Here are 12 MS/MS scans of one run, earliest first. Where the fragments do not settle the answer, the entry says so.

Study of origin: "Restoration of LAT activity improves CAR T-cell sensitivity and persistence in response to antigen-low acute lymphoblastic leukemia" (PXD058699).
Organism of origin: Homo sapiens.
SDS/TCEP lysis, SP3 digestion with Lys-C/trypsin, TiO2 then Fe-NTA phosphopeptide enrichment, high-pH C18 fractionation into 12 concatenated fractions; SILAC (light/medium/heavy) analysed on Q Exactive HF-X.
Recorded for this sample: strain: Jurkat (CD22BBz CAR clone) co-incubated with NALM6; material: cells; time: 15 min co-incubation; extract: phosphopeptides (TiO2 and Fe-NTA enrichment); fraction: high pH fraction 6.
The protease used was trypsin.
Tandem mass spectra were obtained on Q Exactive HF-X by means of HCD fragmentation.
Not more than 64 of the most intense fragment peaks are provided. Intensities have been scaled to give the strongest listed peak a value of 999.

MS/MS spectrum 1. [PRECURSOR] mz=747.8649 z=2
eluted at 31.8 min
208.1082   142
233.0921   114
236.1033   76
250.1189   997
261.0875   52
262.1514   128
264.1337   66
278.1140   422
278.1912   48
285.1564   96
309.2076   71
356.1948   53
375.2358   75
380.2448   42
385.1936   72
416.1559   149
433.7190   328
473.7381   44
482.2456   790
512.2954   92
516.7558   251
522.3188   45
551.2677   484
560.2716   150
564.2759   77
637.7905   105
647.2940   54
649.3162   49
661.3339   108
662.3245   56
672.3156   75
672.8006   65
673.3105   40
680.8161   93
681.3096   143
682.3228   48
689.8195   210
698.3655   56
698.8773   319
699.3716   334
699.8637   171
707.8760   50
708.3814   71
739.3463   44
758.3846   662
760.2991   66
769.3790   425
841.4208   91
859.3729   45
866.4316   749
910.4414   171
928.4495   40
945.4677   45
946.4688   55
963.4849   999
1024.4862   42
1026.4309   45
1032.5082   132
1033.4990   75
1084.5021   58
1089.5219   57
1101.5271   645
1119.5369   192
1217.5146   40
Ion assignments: 309.21: y(3) | 380.24: y(4) | 522.32: y(6) | 760.30: b(6) | 859.37: b(7) | 672.80: b(13)^2+ | 662.32: b(6)-H3PO4 | 946.47: b(9)-H3PO4 | 1026.43: b(9)-H2O | 473.74: b(9)-H3PO4^2+ | 698.88: prec-H3PO4^2+ | 739.35: prec-NH3^2+
Peptide: S(ph)R(+6)SDIDVNAAASAK(+4) (confidence 0.70) / SR(+6)S(ph)DIDVNAAASAK(+4) (confidence 0.20)
Protein's organism: Homo sapiens

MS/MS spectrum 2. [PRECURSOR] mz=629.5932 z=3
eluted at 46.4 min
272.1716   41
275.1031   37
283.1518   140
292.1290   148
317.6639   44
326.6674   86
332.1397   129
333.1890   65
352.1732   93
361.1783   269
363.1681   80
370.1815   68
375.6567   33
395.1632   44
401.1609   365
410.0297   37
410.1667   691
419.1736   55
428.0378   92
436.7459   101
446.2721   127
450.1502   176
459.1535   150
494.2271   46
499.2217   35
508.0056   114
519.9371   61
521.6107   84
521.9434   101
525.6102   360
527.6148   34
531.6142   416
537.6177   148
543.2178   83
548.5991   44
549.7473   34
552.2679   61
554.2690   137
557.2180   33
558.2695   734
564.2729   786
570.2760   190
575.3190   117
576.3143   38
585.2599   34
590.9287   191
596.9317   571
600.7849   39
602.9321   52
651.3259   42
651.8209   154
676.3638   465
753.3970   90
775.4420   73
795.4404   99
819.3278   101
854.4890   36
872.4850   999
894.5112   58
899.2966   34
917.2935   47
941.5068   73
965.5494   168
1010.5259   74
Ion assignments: 333.19: y(3) | 446.27: y(4) | 575.32: y(5) | 676.36: y(6) | 872.49: y(8) | 436.75: y(8)^2+ | 941.51: y(9)-H3PO4 | 332.14: b(6)-H3PO4^2+ | 375.66: b(7)-H3PO4^2+ | 459.15: b(8)-H3PO4^2+ | 557.22: b(10)-H3PO4^2+ | 596.93: prec-H3PO4^3+
Peptide: GGRS(ph)RS(ph)SS(ph)PVTELASR (confidence 0.60) / GGRS(ph)RSS(ph)S(ph)PVTELASR (confidence 0.20) / GGRSRS(ph)S(ph)S(ph)PVTELASR (confidence 0.15)
Protein's organism: Homo sapiens

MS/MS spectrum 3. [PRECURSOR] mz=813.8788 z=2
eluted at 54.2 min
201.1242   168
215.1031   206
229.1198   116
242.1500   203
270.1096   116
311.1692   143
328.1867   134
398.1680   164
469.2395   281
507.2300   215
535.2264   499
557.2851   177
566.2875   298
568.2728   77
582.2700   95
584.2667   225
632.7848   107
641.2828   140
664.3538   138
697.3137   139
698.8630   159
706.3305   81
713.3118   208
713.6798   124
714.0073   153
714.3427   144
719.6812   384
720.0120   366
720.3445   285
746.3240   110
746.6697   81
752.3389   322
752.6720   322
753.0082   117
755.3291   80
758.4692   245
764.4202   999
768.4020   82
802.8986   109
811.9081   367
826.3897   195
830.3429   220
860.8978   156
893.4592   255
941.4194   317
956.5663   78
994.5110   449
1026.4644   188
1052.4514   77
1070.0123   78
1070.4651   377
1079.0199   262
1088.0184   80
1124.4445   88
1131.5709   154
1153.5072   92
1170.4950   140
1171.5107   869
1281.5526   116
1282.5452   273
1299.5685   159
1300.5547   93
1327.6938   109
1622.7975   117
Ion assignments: 311.17: y(2) | 469.24: y(4) | 584.27: y(5) | 713.31: y(6) | 826.39: y(7) | 941.42: y(8) | 1070.47: y(9) | 1171.51: y(10) | 1299.57: y(11) | 215.10: b(2) | 328.19: b(3) | 1052.45: y(9)-H2O | 1153.51: y(10)-H2O | 1281.55: y(11)-H2O | 1282.55: y(11)-NH3 | 641.28: y(11)-H2O^2+ | 1026.46: b(9)-NH3
Peptide: VDIQTEDLEDGTC(cam)K(+4) (confidence 0.99)
Elemental formula: C65H103[2H]4N17O29S; Share of listed intensity explained: 30%; Protein's organism: Homo sapiens

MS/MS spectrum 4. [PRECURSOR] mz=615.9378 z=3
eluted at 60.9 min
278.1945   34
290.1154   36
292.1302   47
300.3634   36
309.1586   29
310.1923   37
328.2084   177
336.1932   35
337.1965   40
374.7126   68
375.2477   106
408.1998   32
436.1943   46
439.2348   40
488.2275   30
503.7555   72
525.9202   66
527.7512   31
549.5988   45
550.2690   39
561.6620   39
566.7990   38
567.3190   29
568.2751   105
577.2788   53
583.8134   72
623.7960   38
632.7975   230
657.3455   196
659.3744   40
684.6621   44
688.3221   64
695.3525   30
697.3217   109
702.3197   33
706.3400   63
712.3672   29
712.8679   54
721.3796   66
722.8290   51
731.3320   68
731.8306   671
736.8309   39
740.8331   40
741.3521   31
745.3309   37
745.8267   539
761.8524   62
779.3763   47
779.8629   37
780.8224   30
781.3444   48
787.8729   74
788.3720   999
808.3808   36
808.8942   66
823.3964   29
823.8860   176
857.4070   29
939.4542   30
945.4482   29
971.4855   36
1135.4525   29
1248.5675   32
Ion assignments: 328.21: y(2) | 310.19: y(4)^2+ | 374.71: y(5)^2+ | 439.23: y(6)^2+ | 503.76: y(7)^2+ | 568.28: y(8)^2+ | 632.80: y(9)^2+ | 697.32: y(10)^2+ | 780.82: y(11)^2+ | 623.80: y(9)-H2O^2+ | 688.32: y(10)-H2O^2+ | 731.83: y(11)-H3PO4^2+ | 788.37: y(12)-H3PO4^2+ | 823.89: y(13)-H3PO4^2+
Peptide: TALS(ph)EEEEEER(+6)EFR(+6) (confidence 0.99)
Elemental formula: C60[13C]12H113N20O34P; Share of listed intensity explained: 50%; Protein's organism: Homo sapiens

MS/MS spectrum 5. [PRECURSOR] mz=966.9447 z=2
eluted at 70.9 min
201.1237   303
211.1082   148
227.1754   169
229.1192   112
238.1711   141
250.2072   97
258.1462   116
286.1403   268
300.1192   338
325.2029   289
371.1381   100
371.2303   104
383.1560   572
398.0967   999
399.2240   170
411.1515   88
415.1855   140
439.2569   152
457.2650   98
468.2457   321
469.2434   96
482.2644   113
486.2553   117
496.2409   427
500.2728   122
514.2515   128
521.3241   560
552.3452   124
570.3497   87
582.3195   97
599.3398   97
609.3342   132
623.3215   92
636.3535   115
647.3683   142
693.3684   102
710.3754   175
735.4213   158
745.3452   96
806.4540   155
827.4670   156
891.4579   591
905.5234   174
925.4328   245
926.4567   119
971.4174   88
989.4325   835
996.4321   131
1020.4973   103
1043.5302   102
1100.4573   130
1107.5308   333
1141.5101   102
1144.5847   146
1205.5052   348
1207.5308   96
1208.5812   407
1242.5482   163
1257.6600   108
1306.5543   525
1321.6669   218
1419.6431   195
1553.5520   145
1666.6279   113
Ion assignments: 238.17: y(2) | 325.20: y(3) | 521.32: y(5) | 745.35: y(7) | 989.43: y(9) | 1205.51: y(11) | 1306.55: y(12) | 1419.64: y(13) | 229.12: b(2) | 514.25: b(5) | 647.37: y(7)-H3PO4 | 891.46: y(9)-H3PO4 | 925.43: y(9)-CH4SO | 971.42: y(9)-H2O | 1020.50: y(10)-H3PO4 | 1100.46: y(10)-H2O | 1107.53: y(11)-H3PO4 | 1141.51: y(11)-CH4SO | 1208.58: y(12)-H3PO4 | 1321.67: y(13)-H3PO4 | 211.11: b(2)-H2O | 383.16: b(4)-H2O | 496.24: b(5)-H2O | 710.38: b(7)-H2O | 926.46: b(9)-H2O | 201.12: a(2) | 486.26: a(5) | 227.18: internal LL | 286.14: internal DGL | 399.22: internal DGLL | 415.19: internal TSEP
Peptide: EVDGLLTSEPM(ox)GS(ph)PVSSK(+4) (confidence 0.99)
Elemental formula: C77H126[2H]4N19O34PS; Share of listed intensity explained: 61%; Protein's organism: Homo sapiens

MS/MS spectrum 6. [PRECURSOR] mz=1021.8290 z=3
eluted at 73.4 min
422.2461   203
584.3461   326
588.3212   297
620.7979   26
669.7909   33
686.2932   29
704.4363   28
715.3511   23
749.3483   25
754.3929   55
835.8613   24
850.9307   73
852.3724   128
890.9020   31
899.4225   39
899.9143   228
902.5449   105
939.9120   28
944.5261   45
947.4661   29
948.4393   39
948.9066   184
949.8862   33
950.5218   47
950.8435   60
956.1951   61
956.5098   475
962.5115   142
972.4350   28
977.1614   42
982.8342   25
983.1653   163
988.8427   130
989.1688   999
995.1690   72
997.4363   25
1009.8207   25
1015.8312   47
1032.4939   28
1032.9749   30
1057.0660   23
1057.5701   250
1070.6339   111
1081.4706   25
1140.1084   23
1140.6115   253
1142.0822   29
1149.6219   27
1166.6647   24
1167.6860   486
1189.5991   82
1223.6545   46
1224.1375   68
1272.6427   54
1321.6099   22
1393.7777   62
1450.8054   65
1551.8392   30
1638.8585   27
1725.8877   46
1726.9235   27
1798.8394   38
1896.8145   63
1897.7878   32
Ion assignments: 704.44: y(6) | 902.54: y(8) | 1070.63: y(10) | 1167.69: y(11) | 584.35: y(11)^2+ | 1393.78: y(13) | 1450.81: y(14) | 1551.84: y(15) | 1638.86: y(16) | 1725.89: y(17) | 944.53: y(18)^2+ | 1057.57: y(20)^2+ | 1189.60: y(22)^2+ | 1321.61: y(24)^2+ | 422.25: b(4) | 686.29: b(6) | 669.79: b(11)^2+ | 835.86: b(15)^2+ | 1896.81: b(17) | 948.91: b(17)^2+ | 997.44: b(18)^2+ | 1081.47: b(20)^2+ | 1140.61: y(22)-H3PO4^2+ | 1272.64: y(24)-H3PO4^2+ | 588.32: b(6)-H3PO4 | 852.37: b(8)-H3PO4 | 620.80: b(11)-H3PO4^2+ | 1798.84: b(17)-H3PO4 | 899.91: b(17)-H3PO4^2+ | 939.91: b(17)-H2O^2+ | 948.44: b(18)-H3PO4^2+ | 1032.49: b(20)-H3PO4^2+ | 989.17: prec-H3PO4^3+ | 1015.83: prec-H2O^3+
Peptide: SATR(+6)PS(ph)PS(ph)PER(+6)SSTGPEPPAPTPLLAER(+6) (confidence 0.90)
Elemental formula: C105[13C]18H203N37O49P2; Share of listed intensity explained: 70%; Protein's organism: Homo sapiens

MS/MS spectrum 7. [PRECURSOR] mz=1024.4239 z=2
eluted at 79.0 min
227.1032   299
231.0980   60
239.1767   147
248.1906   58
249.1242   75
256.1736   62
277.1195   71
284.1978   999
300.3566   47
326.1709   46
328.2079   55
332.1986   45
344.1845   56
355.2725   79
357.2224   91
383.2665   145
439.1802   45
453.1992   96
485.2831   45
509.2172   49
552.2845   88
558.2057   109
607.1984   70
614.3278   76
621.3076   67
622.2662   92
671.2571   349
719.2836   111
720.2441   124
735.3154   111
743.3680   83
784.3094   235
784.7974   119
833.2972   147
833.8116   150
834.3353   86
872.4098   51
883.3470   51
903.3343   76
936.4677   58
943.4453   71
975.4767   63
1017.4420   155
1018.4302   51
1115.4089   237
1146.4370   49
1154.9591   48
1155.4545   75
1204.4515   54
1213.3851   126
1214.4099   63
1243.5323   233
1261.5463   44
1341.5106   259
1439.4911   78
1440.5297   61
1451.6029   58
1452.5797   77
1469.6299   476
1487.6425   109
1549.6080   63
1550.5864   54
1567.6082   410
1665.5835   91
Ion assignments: 552.28: y(4) | 719.28: y(5) | 1213.39: y(9) | 607.20: y(9)^2+ | 1439.49: y(11) | 720.24: y(11)^2+ | 1665.58: y(13) | 833.30: y(13)^2+ | 284.20: b(3) | 383.27: b(4) | 621.31: y(5)-H3PO4 | 903.33: y(7)-H3PO4 | 1115.41: y(9)-H3PO4 | 558.21: y(9)-H3PO4^2+ | 1341.51: y(11)-H3PO4 | 671.26: y(11)-H3PO4^2+ | 1567.61: y(13)-H3PO4 | 784.31: y(13)-H3PO4^2+ | 355.27: a(4) | 227.10: internal PE | 326.17: internal VPE | 439.18: internal PEPD | 453.20: internal PEPE
Peptide: ALVVPEPEPDS(ph)DS(ph)NQER(+6) (confidence 0.90)
Elemental formula: C72[13C]6H126N22O38P2; Share of listed intensity explained: 55%; Protein's organism: Homo sapiens

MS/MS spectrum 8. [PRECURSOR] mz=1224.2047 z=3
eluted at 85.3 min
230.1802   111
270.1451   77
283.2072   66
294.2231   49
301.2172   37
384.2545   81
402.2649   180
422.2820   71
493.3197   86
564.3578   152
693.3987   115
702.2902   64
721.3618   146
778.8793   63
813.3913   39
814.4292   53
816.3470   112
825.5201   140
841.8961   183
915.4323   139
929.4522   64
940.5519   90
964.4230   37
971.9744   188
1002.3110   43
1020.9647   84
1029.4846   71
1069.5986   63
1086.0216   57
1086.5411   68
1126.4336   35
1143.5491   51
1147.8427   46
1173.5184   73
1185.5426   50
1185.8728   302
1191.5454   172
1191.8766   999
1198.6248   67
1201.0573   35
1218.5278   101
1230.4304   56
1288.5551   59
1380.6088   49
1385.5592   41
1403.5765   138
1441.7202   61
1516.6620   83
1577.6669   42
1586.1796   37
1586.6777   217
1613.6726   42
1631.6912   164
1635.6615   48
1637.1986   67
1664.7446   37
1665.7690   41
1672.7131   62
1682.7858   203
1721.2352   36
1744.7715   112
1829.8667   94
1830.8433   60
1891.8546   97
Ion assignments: 1403.58: b(11) | 702.29: b(11)^2+ | 1516.66: b(12) | 1631.69: b(13) | 816.35: b(13)^2+ | 1744.77: b(14) | 1385.56: b(11)-H2O | 1020.96: b(17)-NH3^2+ | 1191.55: prec-H3PO4^3+ | 1218.53: prec-NH3^3+
Peptide: DY(ph)QELM(ox)NTKLALDLEIATYRT(ph)LLEGEES(ph)R (confidence 0.15) / DY(ph)QELM(ox)NTKLALDLEIAT(ph)YRTLLEGEES(ph)R (confidence 0.10) / DY(ph)QELM(ox)NTKLALDLEIATY(ph)RTLLEGEES(ph)R (confidence 0.05) / something unlisted (confidence 0.70)

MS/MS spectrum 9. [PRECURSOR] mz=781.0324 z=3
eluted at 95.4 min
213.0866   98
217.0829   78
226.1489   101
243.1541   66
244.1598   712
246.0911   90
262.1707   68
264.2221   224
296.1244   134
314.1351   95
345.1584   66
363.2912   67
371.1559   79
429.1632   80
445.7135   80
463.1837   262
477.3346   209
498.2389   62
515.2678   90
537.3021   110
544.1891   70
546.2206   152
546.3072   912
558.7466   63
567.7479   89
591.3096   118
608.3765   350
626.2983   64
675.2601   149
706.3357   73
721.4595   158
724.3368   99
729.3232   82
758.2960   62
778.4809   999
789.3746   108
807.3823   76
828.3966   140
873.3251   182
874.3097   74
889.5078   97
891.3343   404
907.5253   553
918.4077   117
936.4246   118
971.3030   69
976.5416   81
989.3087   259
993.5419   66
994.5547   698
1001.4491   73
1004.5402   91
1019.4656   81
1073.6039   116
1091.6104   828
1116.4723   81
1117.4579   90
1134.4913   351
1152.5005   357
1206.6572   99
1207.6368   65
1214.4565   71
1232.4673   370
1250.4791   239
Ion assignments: 264.22: y(2) | 363.29: y(3) | 477.33: y(4) | 608.38: y(5) | 721.46: y(6) | 778.48: y(7) | 907.53: y(8) | 994.55: y(9) | 1091.61: y(10) | 546.31: y(10)^2+ | 262.17: b(2) | 1250.48: b(10) | 889.51: y(8)-H2O | 976.54: y(9)-H2O | 1073.60: y(10)-H2O | 537.30: y(10)-H2O^2+ | 244.16: b(2)-H2O | 591.31: b(5)-H2O | 706.34: b(6)-H2O | 807.38: b(7)-H3PO4 | 936.42: b(8)-H3PO4 | 1152.50: b(10)-H3PO4 | 1232.47: b(10)-H2O | 213.09: internal DP | 217.08: internal TD | 246.09: internal MN | 296.12: internal TDP-H2O | 314.14: internal TDP | 345.16: internal MNV | 371.16: internal PSEG | 429.16: internal DPSE | 463.18: internal PSYD
Peptide: EK(+4)PSYDT(ph)ETDPSEGLMNVLK(+4) (confidence 0.60) / EK(+4)PS(ph)YDTETDPSEGLMNVLK(+4) (confidence 0.30) / EK(+4)PSYDTET(ph)DPSEGLMNVLK(+4) (confidence 0.10)
Protein's organism: Homo sapiens

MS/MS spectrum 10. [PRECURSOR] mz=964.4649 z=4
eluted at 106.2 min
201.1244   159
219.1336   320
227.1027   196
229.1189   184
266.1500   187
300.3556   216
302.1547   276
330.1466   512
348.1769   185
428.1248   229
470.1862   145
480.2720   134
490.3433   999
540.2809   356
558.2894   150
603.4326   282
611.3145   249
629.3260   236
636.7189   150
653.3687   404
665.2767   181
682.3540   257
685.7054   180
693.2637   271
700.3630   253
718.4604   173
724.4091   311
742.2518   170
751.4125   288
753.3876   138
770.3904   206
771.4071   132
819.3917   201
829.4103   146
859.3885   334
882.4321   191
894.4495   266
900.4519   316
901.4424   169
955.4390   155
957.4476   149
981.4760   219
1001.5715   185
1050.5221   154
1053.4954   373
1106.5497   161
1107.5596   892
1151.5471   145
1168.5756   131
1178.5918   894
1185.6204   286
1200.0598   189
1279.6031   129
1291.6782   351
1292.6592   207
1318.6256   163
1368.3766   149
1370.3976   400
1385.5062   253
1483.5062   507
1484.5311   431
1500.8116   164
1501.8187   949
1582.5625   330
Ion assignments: 490.34: y(4) | 603.43: y(5) | 718.46: y(6) | 1001.57: y(9) | 1168.58: y(10) | 819.39: y(14)^2+ | 1200.06: y(21)^2+ | 558.29: b(7) | 629.33: b(8) | 700.36: b(9) | 771.41: b(10) | 900.45: b(11) | 1151.55: y(10)-NH3 | 1185.62: y(11)-H3PO4 | 770.39: y(14)-H3PO4^2+ | 540.28: b(7)-H2O | 611.31: b(8)-H2O | 682.35: b(9)-H2O | 753.39: b(10)-H2O | 882.43: b(11)-H2O | 266.15: internal PPA | 665.28: internal PPPEED
Peptide: TAATAAAAAAEPPAPPPPPPPEEDPEQDS(ph)GPEDLPLVR(+6) (confidence 0.90)
Elemental formula: C159[13C]6H255N42O62P; Share of listed intensity explained: 31%; Protein's organism: Homo sapiens

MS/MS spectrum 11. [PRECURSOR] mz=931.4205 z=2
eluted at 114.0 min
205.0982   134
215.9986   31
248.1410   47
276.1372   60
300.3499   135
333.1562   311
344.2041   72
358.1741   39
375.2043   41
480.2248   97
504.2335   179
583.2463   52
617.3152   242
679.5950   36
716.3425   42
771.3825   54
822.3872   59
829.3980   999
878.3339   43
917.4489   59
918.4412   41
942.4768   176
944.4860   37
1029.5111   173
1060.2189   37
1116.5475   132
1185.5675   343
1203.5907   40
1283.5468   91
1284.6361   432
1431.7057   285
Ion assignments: 344.20: y(2) | 504.23: y(3) | 617.32: y(4) | 829.40: y(6) | 942.48: y(7) | 1029.51: y(8) | 1116.55: y(9) | 1283.55: y(10) | 205.10: b(2) | 333.16: b(3) | 480.22: b(4) | 1185.57: y(10)-H3PO4 | 1284.64: y(11)-H3PO4 | 1431.71: y(12)-H3PO4 | 822.39: b(8)-H3PO4 | 248.14: internal FQ-CO | 276.14: internal FQ | 375.20: internal QFV
Peptide: GFQFVS(ph)SSLPDIC(cam)YR(+6) (confidence 0.98)
Elemental formula: C74[13C]6H119N20O27PS; Share of listed intensity explained: 86%; Protein's organism: Homo sapiens

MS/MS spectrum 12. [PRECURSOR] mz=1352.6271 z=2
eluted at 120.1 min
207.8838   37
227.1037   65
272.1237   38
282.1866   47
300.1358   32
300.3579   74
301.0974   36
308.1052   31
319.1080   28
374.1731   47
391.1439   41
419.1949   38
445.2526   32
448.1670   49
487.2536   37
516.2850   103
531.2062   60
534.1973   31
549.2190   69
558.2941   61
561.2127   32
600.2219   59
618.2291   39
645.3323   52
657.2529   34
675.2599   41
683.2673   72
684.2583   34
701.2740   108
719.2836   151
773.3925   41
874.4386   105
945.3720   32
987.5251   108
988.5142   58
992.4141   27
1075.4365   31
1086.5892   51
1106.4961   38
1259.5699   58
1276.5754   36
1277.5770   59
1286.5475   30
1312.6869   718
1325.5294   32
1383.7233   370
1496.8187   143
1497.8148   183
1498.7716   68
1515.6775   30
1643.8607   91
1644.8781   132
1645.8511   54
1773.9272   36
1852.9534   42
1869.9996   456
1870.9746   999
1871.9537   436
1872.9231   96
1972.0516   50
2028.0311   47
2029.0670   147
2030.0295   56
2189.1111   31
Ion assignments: 282.19: y(2) | 445.25: y(3) | 516.29: y(4) | 645.33: y(5) | 773.39: y(6) | 874.44: y(7) | 987.53: y(8) | 1086.59: y(9) | 1312.69: y(11) | 1383.72: y(12) | 1496.82: y(13) | 1643.86: y(14) | 1870.00: y(16) | 2028.03: y(18) | 1852.95: y(16)-NH3 | 272.12: b(3)-H3PO4 | 419.19: b(4)-H3PO4 | 301.10: internal C(cam)GT-H2O | 319.11: internal C(cam)GT | 374.17: internal PEF | 487.25: internal PEFL | 558.29: internal PEFLA | 1497.81: y(13) isotope | 1644.88: y(14) isotope
Peptide: TST(ph)FC(cam)GTPEFLAPEVLTQEAYTR(+6) (confidence 0.30) / T(ph)STFC(cam)GTPEFLAPEVLTQEAYTR(+6) (confidence 0.30) / TS(ph)TFC(cam)GTPEFLAPEVLTQEAYTR(+6) (confidence 0.20) / TSTFC(cam)GT(ph)PEFLAPEVLTQEAYTR(+6) (confidence 0.15)
Protein's organism: Homo sapiens